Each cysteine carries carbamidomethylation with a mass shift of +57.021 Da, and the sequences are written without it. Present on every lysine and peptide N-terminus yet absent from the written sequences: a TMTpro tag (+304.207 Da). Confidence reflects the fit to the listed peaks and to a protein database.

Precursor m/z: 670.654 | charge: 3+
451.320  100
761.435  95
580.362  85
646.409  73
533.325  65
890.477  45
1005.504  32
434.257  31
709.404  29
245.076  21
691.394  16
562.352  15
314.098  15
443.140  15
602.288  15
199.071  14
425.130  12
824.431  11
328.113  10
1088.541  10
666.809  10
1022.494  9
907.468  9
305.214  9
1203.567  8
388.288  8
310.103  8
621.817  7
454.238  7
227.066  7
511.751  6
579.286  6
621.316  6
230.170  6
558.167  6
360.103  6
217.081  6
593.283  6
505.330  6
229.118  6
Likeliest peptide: EVLDEDT(+79.97)DEEK (secure)
Explained intensity: 83% | Source protein: Rab GTPase-activating protein 1 (RABGAP1, Q9Y3P9) | Measured neutral mass: 2008.940 Da
Labelled peaks:
217.08  internal-DE-CO
227.07  internal-DE-H2O
229.12  internal-LD
245.08  internal-DE
305.21  tag ion
360.10  internal-DED
434.26  b1
451.32  y1
454.24  y5-H3PO4^2+
505.33  a2
511.75  y6-H3PO4^2+
533.33  b2
562.35  y2-H2O
580.36  y2
646.41  b3
691.39  y3-H2O
709.40  y3
761.44  b4
824.43  y4
890.48  b5
907.47  y5-H3PO4
1005.50  b6
1022.49  y6-H3PO4
1088.54  b7-H3PO4
1203.57  b8-H3PO4

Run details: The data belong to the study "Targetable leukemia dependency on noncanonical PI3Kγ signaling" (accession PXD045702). Sample species: Homo sapiens. The sample: extract: phosphopeptide enrichment (Fe-NTA). Proteins were cut into peptides with trypsin. Measured on Orbitrap Fusion Lumos (HCD).